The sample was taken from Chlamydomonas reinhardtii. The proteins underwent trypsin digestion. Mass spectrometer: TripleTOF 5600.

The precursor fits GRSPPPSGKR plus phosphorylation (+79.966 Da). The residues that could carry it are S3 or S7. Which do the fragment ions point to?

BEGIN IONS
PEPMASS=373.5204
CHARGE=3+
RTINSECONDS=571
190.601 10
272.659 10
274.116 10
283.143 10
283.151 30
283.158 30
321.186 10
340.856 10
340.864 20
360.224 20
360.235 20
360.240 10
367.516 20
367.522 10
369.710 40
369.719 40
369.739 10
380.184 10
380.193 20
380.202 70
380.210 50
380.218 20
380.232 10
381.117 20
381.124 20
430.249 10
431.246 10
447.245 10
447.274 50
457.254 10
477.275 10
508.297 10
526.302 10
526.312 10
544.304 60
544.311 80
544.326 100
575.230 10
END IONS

With the modification at S3, the peptide reads GRS[Phospho]PPPSGKR. The assignment to S3 agrees with y7²⁺ at 369.719, y4 at 447.274 and y5 at 544.326, while the assignment to S7 does not.

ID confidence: 99%
Matched peaks:
ion	m/z
y3	360.235
y4	447.274
y5	544.326
y5²⁺	272.659
y6²⁺	321.186
y7²⁺	369.719
b3	381.124
b5	575.230
y4-NH3	430.249
y5-H2O	526.312
b3-H3PO4	283.151
b4-H3PO4	380.202
p-H3PO4³⁺	340.864
p-H2O³⁺	367.516